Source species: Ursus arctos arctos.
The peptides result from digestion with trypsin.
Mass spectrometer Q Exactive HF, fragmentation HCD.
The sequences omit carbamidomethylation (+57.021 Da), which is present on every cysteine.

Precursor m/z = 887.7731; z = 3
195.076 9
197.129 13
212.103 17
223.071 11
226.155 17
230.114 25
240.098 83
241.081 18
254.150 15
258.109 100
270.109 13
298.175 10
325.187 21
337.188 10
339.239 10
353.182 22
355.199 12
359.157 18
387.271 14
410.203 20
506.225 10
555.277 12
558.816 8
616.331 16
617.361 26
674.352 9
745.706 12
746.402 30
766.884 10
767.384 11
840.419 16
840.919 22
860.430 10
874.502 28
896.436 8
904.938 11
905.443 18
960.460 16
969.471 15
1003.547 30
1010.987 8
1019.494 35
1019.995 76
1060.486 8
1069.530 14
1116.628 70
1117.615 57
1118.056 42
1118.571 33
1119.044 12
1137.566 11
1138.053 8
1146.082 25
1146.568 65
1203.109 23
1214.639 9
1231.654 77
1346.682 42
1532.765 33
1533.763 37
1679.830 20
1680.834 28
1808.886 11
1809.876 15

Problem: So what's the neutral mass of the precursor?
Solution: Computed: 2660.297 Da. Method: (m/z − 1.00728) × 3.

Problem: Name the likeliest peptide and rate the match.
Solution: EQIGPVTQEFWDN[Deamidated]LEKETEVLR
Confidence in the match: very high, 99%
Alternative assignments: none in contention

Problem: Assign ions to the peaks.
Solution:
y3	387.271
y5	617.361
y6	746.402
y7	874.502
y8	1003.547
y9	1116.628
y9 2+	558.816
y10	1231.654
y10 2+	616.331
y11	1346.682
y12	1532.765
y12 2+	766.884
y13	1679.830
y13 2+	840.419
y14	1808.886
y14 2+	904.938
y16 2+	1019.494
b2	258.109
y10-NH3	1214.639
y14-NH3 2+	896.436
y15-NH3 2+	960.460
y16-NH3 2+	1010.987
b2-H2O	240.098
b2-NH3	241.081
b3-H2O	353.182
b4-H2O	410.203
a2	230.114
PV internal	197.129
GPV internal	254.150
PVT internal	298.175
GPVT internal	355.199
TQE internal	359.157
TQEF internal	506.225
PVTQE internal	555.277
y12 2+ 13C	767.384
y13 2+ 13C	840.919
y14 2+ 13C	905.443
y16 2+ 13C	1019.995
y12 13C	1533.763
y13 13C	1680.834
y14 13C	1809.876

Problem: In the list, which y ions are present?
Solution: y3, y5, y6, y7, y8, y9, y10, y11, y12, y13, y14 and y16.

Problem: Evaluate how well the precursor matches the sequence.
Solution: The calculated m/z equals 887.7729; accordingly, the error equals +0.2 ppm.

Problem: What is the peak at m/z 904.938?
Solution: The ion at m/z 904.938 is y14 2+, corresponding to the last 14 residues (EFWDNLEKETEVLR), charge 2+.